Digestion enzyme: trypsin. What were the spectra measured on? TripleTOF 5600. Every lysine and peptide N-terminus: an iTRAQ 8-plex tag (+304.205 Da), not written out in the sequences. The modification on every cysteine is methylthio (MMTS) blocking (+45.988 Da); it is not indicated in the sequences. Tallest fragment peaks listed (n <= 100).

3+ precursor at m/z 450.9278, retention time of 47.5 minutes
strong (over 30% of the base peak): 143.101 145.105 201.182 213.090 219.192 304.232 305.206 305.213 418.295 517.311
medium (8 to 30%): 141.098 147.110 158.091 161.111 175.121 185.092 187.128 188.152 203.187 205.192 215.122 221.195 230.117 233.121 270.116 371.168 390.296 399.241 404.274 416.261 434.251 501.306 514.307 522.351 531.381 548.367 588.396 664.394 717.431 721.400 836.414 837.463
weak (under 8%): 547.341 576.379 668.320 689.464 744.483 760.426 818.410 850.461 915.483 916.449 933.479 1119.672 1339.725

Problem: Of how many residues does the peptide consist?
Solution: Residues: 9.

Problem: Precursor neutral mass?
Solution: Neutral mass = 3 × (m/z − 1.00728) = 1349.762 Da.

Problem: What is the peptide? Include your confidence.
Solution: LPDGFTQLR
Match confidence: very high

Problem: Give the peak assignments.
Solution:
m/z 175.121: y1+
m/z 416.261: y3+
m/z 517.311: y4+
m/z 721.400: y6+
m/z 836.414: y7+
m/z 933.479: y8+
m/z 418.295: b1+
m/z 158.091: y1-NH3+
m/z 399.241: y3-NH3+
m/z 818.410: y7-H2O+
m/z 915.483: y8-H2O+
m/z 916.449: y8-NH3+
m/z 390.296: a1+
m/z 305.213: intact tag

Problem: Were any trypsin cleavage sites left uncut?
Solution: No, none.

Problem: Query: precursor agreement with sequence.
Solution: With a calculated m/z of 450.9276, the error comes to +0.4 ppm.

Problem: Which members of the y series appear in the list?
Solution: y1, y3, y4, y6, y7 and y8.